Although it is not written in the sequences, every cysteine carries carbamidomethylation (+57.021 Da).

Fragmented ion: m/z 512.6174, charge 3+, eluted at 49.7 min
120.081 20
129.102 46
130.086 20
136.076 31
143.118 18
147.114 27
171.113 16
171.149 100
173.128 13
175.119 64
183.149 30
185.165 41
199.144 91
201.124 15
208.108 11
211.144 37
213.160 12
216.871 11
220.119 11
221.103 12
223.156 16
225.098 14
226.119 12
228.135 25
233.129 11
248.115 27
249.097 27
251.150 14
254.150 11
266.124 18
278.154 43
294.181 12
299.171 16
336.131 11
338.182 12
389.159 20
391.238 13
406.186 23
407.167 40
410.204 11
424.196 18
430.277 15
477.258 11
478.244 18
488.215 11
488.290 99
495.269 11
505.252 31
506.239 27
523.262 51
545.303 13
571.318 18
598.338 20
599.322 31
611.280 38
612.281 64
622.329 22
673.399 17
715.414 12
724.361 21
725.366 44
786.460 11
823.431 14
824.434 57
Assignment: QHSAVVQAVQPLMK
Confidence: 99%
Mods: none; Formula: C67H114N20O19S; Error: +0.9 ppm; Cleavages seen: 10 of 13; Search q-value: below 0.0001; From protein: Ketol-acid reductoisomerase (NADP(+)) (ilvC, B4F1U6); Protein positions: 110-123; Organism: Proteus mirabilis; Measured neutral mass: 1534.830 Da
Fragment matches:
120.081 20 none
129.102 46 y1-H2O
130.086 20 y1-NH3
136.076 31 none
143.118 18 none
147.114 27 y1
171.113 16 none
171.149 100 none
173.128 13 none
175.119 64 none
183.149 30 none
185.165 41 none
199.144 91 none
201.124 15 none
208.108 11 none
211.144 37 none
213.160 12 none
216.871 11 none
220.119 11 none
221.103 12 none
223.156 16 none
225.098 14 none
226.119 12 none
228.135 25 none
233.129 11 none
248.115 27 b2-H2O
249.097 27 b2-NH3
251.150 14 none
254.150 11 none
266.124 18 b2
278.154 43 y2
294.181 12 none
299.171 16 internal VQA
336.131 11 b3-NH3
338.182 12 none
389.159 20 none
391.238 13 y3
406.186 23 b4-H2O
407.167 40 b4-NH3
410.204 11 none
424.196 18 b4
430.277 15 none
477.258 11 none
478.244 18 none
488.215 11 none
488.290 99 y4
495.269 11 a5
505.252 31 b5-H2O
506.239 27 b5-NH3
523.262 51 b5
545.303 13 none
571.318 18 none
598.338 20 none
599.322 31 y5-NH3
611.280 38 none
612.281 64 none
622.329 22 b6
673.399 17 none
715.414 12 y6
724.361 21 none
725.366 44 none
786.460 11 y7
823.431 14 none
824.434 57 none

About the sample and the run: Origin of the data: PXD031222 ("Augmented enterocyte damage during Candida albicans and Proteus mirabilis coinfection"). The study covers Candida albicans and Proteus mirabilis HI4320. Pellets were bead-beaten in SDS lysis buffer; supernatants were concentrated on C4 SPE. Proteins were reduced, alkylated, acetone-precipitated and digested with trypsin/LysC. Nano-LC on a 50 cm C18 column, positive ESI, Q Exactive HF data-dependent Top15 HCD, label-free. Sample conditions: strain: HI4320; medium: KBM cell culture medium; treatment: none (unconditioned medium); time: 5 h. The proteins underwent trypsin digestion. Data acquired on Q Exactive HF.